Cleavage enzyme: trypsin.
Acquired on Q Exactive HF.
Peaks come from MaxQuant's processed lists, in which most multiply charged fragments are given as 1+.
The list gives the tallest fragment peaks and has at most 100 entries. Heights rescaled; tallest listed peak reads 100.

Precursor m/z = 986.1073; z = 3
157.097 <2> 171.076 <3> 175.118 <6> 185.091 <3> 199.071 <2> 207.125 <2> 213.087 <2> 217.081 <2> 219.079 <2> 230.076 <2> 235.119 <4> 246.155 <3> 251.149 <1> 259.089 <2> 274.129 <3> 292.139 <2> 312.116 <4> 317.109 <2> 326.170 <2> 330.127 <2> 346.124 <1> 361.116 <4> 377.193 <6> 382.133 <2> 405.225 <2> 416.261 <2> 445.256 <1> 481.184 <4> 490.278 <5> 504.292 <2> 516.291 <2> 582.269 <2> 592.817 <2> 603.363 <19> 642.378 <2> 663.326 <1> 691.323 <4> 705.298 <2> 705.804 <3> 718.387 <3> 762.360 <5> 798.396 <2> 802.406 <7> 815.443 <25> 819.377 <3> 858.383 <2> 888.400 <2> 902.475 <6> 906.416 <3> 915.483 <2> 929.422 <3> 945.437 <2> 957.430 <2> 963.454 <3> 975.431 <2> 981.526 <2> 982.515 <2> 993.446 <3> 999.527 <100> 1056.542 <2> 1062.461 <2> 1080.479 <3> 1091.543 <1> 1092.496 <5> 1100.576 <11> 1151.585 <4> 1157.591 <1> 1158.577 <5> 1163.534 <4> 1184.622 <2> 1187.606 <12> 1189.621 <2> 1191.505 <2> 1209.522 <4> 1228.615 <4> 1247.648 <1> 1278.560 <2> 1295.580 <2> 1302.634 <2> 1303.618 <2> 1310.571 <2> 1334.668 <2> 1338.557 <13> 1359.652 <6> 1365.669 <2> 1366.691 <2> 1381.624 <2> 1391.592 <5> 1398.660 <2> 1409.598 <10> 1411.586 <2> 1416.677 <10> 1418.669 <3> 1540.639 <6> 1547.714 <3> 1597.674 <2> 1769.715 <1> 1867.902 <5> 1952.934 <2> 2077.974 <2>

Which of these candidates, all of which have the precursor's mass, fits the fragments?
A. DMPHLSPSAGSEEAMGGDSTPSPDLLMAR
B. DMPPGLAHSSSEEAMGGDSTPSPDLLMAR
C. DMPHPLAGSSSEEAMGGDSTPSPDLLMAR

Option C, DMPHPLAGSSSEEAMGGDSTPSPDLLMAR.

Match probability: 99%
Peak assignments: 999.527: y9 | 815.443: y7 | 603.363: y5 | 1338.557: b13 | 1187.606: y11 | 1100.576: y10 | 1416.677: y14 | 1409.598: b14 | 902.475: y8 | 1540.639: b15 | 175.118: y1 | 377.193: y3 | 1359.652: y13 | 762.360: b7 | 490.278: y4 | 1391.592: b28++ | 1209.522: b12 | 691.323: b6 | 235.119: PH internal | 481.184: b4 | 361.116: MGGD internal | 312.116: EEA-H2O internal | 246.155: y2 | 1547.714: y15 | 185.091: PS internal | 993.446: b10 | 906.416: b9 | 705.804: b14++ isotope | 819.377: b8 | 1080.479: b11 | 718.387: y6 | 1302.634: y12 | 705.298: b14++ | 157.097: PS-CO internal | 213.087: PD internal | 326.170: PDL internal | 981.526: y9-H2O | 1398.660: y14-H2O | 217.081: SE internal | 1191.505: b12-H2O | 1062.461: b11-H2O | 219.079: a2 | 888.400: b9-H2O | 975.431: b10-H2O | 207.125: PH-CO internal | 330.127: EEA internal | 317.109: GGDS internal | 1597.674: b16 | 1310.571: a13 | 199.071: SE-H2O internal | 230.076: GGD internal | 516.291: PHPLA internal | 1769.715: b18 | 663.326: a6 | 346.124: SEE internal | 445.256: PHPL internal